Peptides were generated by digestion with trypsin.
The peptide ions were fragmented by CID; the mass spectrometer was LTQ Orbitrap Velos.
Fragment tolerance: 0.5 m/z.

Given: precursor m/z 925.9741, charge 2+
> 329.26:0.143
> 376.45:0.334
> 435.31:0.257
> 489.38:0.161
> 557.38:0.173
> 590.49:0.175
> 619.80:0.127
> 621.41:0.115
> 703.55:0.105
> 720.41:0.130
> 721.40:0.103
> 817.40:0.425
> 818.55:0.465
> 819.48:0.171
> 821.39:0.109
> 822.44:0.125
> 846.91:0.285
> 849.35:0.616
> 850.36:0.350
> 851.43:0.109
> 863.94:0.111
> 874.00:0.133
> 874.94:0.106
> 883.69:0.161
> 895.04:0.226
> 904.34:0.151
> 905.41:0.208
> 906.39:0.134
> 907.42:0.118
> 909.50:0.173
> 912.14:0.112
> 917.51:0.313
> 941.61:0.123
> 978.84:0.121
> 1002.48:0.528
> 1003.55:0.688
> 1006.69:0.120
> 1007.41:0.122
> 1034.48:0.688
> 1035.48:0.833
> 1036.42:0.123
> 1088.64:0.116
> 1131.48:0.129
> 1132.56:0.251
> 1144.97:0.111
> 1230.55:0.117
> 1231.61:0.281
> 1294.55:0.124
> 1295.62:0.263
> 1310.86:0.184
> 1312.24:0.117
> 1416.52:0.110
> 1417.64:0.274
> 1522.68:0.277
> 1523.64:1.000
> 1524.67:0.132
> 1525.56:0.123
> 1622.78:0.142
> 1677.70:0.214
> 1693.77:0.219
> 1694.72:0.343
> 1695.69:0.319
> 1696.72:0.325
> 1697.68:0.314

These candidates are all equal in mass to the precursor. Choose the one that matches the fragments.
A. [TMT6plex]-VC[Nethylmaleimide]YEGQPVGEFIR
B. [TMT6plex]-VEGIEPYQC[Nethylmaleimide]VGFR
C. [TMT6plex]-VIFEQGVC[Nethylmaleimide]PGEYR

[TMT6plex]-VC[Nethylmaleimide]YEGQPVGEFIR, labeled A. b and y ions matched to peaks: 15 for A, 2 for B and 7 for C.

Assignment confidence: almost certain, 99%
Labelled peaks:
- b6, 1034.48
- b4, 849.35
- y9, 1002.48
- y7, 817.40
- b4 13C, 850.36
- y12, 1522.68
- y3, 435.31
- b2 or y10-H2O^2, 557.38
- b1, 329.26
- b5, 906.39
- y6 or b3, 720.41
- b7 or y10, 1131.48
- y11, 1294.55
- b8, 1230.55
- y5, 621.41
- b10, 1416.52
- a4, 821.39